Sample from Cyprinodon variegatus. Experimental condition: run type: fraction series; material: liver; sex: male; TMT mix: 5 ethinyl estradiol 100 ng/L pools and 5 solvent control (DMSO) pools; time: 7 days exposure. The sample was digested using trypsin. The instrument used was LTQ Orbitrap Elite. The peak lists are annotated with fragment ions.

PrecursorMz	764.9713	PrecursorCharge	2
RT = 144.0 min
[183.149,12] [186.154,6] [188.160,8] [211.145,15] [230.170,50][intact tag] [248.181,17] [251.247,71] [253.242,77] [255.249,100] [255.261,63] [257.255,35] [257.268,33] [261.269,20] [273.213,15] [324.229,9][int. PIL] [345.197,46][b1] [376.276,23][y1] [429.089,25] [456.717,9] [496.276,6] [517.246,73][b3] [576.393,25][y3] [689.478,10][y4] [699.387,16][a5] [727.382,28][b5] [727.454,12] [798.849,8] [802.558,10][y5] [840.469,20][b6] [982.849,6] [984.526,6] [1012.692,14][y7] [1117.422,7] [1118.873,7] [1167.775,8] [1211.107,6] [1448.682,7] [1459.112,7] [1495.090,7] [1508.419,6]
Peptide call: (+229.16)-N(+0.98)GDPILISLK(+229.16) (almost certain)
Matched intensity: 35%
Measured neutral mass: 1527.928 Da
Residues whose order the peaks leave open: G2-D3, P4-I5, S8-L9